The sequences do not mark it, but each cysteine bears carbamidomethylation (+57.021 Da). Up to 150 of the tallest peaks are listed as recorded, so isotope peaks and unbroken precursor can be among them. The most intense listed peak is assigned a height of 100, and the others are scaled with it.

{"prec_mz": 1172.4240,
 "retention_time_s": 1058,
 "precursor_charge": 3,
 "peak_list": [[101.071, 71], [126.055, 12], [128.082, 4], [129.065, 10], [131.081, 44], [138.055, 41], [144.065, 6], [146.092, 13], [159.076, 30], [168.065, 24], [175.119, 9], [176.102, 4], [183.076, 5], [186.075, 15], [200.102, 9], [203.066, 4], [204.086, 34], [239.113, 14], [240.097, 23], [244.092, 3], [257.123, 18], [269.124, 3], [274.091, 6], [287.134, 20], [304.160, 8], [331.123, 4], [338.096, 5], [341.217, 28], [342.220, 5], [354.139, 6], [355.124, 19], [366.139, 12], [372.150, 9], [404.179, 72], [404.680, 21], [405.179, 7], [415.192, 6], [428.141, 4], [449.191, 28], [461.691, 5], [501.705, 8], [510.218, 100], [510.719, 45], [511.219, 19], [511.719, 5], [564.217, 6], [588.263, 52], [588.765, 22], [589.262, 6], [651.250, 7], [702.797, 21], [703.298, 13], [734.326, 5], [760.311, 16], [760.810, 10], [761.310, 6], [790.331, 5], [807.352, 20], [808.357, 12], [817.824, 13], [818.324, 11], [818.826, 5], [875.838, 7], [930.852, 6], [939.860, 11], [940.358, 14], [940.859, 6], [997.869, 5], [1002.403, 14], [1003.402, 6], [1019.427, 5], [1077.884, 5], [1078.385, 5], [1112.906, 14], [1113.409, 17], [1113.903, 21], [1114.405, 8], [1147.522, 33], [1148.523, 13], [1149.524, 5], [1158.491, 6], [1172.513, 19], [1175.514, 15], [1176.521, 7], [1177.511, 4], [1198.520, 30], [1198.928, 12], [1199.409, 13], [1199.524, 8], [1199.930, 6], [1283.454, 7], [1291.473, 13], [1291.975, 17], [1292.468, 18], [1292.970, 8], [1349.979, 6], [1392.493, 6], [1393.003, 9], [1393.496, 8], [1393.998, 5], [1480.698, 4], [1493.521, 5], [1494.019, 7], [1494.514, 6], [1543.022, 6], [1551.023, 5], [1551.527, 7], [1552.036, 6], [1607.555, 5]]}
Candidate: SAQQDSDSDGQGDACDEDDDNDGVPDSRDNCR (99%)
Chemical formula: C128H195N45O68S2 | Monoisotopic mass: 3514.2625 Da | Mass error: -3.5 ppm | Backbone bonds with an ion: 18 of 31 | Organism: Equus caballus | Neutral mass: 3514.250 Da | Specificity: one end was not made by the enzyme | Residues whose order the peaks leave open: S1-A2, S6-D7, S8-Q11, G12-D13, A14-D16, E17-D18, N21-D22, G23-V24, S27-R28, N30-C31
Ion assignments: y8 2+ 510.22, y6 2+ 404.18, imm. Q 101.07, y10 2+ 588.26, y8 2+ isotope 510.72, a2 131.08, b2 159.08, y3 449.19, y10 2+ isotope 588.77, y12 2+ 702.80, y19 2+ 2nd isotope 1113.90, y6 2+ isotope 404.68, b3 287.13, y6 807.35, y8 2+ 2nd isotope 511.22, int(QQ) 257.12, b13 isotope 1292.47, y19 2+ isotope 1113.41, y13 2+ 760.31, y10 1175.51, y19 2+ 1112.91, y8-NH3 1002.40, y16 2+ isotope 940.36, b13 1291.47, y12 2+ isotope 703.30, y14 2+ 817.82, y6 isotope 808.36, y21 2+ 1198.93, y14 2+ isotope 818.32, y16 2+ 939.86, y13 2+ isotope 760.81, int(QQD) 372.15, int(AQ) 200.10, y1 175.12, y25 2+ isotope 1393.00, y8-NH3 2+ 501.71, y19 2+ 3rd isotope 1114.41, y25 2+ 2nd isotope 1393.50, y10 isotope 1176.52, y6 2+ 2nd isotope 405.18, y27 2+ isotope 1494.02, y8-NH3 isotope 1003.40, y10-NH3 1158.49, y10 2+ 2nd isotope 589.26, y16 2+ 2nd isotope 940.86, b4 415.19, y27 2+ 2nd isotope 1494.51, y13 2+ 2nd isotope 761.31, y16-H2O 2+ 930.85, y25 2+ 1392.49, y4 564.22, y27 2+ 1493.52, y8 1019.43, y14 2+ 2nd isotope 818.83, y7 2+ 461.69, y25 2+ 3rd isotope 1394.00, y8 2+ 3rd isotope 511.72, int(QDS) 331.12, int(DS) 203.07, int(QD) 244.09, b3-H2O 269.12

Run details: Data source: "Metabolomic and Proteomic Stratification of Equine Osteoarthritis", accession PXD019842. Taxon: Equus caballus. Conditions of this sample: material: synovial fluid; extract: ProteoMiner depleted. Protease used: trypsin. The mass spectrometer was Q Exactive.